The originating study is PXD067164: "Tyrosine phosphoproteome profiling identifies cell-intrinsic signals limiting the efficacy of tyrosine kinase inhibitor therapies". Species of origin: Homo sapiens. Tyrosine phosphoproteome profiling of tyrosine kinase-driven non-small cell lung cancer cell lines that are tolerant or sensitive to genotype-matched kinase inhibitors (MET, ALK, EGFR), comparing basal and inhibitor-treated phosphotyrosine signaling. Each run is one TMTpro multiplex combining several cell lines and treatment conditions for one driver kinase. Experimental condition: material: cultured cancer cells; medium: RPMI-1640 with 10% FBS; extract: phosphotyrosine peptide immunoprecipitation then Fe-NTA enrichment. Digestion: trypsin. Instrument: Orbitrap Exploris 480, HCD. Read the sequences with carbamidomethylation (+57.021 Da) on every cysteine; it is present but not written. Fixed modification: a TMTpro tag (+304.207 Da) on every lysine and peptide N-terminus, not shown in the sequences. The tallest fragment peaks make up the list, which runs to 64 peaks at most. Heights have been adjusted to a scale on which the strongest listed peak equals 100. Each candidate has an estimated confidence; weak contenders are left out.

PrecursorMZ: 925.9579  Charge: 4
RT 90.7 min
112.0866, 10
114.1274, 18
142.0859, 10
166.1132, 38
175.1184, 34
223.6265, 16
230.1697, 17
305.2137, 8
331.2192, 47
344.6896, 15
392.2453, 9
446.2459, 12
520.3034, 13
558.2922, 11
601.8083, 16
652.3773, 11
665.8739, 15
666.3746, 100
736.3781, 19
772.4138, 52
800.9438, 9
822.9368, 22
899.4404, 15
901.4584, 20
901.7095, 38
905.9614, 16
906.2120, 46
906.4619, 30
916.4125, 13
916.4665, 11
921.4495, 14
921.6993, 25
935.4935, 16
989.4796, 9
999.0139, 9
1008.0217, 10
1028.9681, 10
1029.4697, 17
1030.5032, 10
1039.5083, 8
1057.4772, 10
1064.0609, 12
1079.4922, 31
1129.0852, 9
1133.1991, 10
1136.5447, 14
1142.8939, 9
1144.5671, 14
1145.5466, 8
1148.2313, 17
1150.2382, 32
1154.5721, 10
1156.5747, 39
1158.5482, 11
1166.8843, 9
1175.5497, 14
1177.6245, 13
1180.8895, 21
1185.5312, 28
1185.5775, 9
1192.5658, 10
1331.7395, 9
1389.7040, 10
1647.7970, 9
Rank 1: SQSEYKPDTPQSGLEY[+79.9663]SGIQELEDRR, 80% / SQSEYKPDTPQS[+79.9663]GLEYSGIQELEDRR, 20%
The doubt is over which residue is modified.
From protein: Serine/threonine-protein kinase N2 (PKN2, Q16513) | Taxon: Homo sapiens
Assigned peaks for the first candidate: 666.3746 (b6²⁺), 772.4138 (b8²⁺), 331.2192 (y2), 901.7095 (precursor-H3PO4⁴⁺+i), 166.1132 (y2²⁺), 175.1184 (y1), 1079.4922 (y18²⁺), 1185.5312 (y20²⁺), 921.6993 (precursor-NH3⁴⁺), 822.9368 (b9²⁺), 901.4584 (precursor-H3PO4⁴⁺), 736.3781 (b4), 1029.4697 (y17²⁺+i), 223.6265 (y3²⁺), 935.4935 (b11²⁺), 601.8083 (y10²⁺), 899.4404 (b5), 344.6896 (y5²⁺), 921.4495 (precursor-H2O⁴⁺), 916.4125 (y15²⁺), 520.3034 (b2), 446.2459 (y3), 1064.0609 (b14²⁺), 558.2922 (y9²⁺), 1028.9681 (y17²⁺), 112.0866 (R-NH3 immonium), 999.0139 (b13-NH3²⁺), 1185.5775 (y10-NH3), 1331.7395 (b6), 392.2453 (b1), 305.2137 (cleaved tag)